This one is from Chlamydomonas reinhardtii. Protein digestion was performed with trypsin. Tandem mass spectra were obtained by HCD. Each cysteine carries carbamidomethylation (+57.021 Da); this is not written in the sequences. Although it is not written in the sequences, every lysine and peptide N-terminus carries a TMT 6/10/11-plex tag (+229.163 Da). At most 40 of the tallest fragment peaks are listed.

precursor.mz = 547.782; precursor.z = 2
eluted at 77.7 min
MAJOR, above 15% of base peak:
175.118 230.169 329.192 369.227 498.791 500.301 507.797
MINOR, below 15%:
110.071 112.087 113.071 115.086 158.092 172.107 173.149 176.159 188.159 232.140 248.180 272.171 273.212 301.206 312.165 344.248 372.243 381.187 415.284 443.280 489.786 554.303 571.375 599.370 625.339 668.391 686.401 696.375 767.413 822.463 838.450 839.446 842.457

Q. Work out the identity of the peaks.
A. y1 +R = 175.118; y2 +G = 232.140; y3 +P = 329.192; b1 +A = 301.206; b2 +A = 372.243; b3 +A = 443.280; b4 +G = 500.301; b5 +V = 599.370; y1-NH3 = 158.092; y3-NH3 = 312.165; y6-H3PO4 = 554.303; y7-H3PO4 = 625.339; y8-H3PO4 = 696.375; b6-H3PO4 = 668.391; b8-H3PO4 = 822.463; a1 = 273.212; a2 = 344.248; a3 = 415.284; a5 = 571.375; prec-H3PO4++ = 498.791; imm(R-NH3) = 112.087; tag ion = 230.169

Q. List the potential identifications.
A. AAAGVS[Phospho]PGR [99%]

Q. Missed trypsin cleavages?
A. No, none.

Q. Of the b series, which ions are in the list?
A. b1, b2, b3, b4 and b5.

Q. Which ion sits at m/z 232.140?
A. The m/z 232.140 peak is y2, meaning the last 2 residues (GR), charge 1+.

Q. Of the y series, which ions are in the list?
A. y1, y2 and y3.